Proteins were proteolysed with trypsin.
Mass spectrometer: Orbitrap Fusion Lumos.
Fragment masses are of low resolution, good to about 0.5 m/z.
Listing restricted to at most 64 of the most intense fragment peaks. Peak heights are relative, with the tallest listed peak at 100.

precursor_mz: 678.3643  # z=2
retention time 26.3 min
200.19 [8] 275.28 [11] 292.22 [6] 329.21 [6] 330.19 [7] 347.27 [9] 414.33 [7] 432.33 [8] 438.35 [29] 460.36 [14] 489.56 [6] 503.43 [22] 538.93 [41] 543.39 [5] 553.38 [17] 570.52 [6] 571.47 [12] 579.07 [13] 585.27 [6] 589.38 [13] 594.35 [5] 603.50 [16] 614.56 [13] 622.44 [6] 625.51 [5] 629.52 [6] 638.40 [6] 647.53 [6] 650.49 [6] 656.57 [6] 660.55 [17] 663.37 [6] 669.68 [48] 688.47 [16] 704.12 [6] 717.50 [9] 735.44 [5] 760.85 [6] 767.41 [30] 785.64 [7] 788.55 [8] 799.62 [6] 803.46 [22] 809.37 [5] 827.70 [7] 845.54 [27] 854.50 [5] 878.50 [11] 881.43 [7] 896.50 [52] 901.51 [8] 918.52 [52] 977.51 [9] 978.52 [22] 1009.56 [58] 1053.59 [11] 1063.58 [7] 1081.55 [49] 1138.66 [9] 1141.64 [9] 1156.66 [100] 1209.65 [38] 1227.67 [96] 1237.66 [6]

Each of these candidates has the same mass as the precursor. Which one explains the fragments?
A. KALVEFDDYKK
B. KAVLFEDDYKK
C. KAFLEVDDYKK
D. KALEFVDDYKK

C = KAFLEVDDYKK. b and y ions that find a matching peak: 13 for A, 13 for B, 19 for C and 15 for D.

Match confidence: confident, 99%
Ions assigned: b2 (200.19), y2 (275.28), b3-H2O (329.21), b3-NH3 (330.19), b3 (347.27), a4 (432.33), y3 (438.35), b4 (460.36), y4 (553.38), b5-H2O (571.47), y9^2 (579.07), b5 (589.38), y10^2 (614.56), y5-H2O (650.49), prec-H2O^2 (669.68), b6 (688.47), y6 (767.41), b7 (803.46), y7-H2O (878.50), y7 (896.50), b8-NH3 (901.51), b8 (918.52), y8 (1009.56), a9 (1053.59), b9-H2O (1063.58), b9 (1081.55), y9-H2O (1138.66), y9 (1156.66), b10 (1209.65), y10 (1227.67)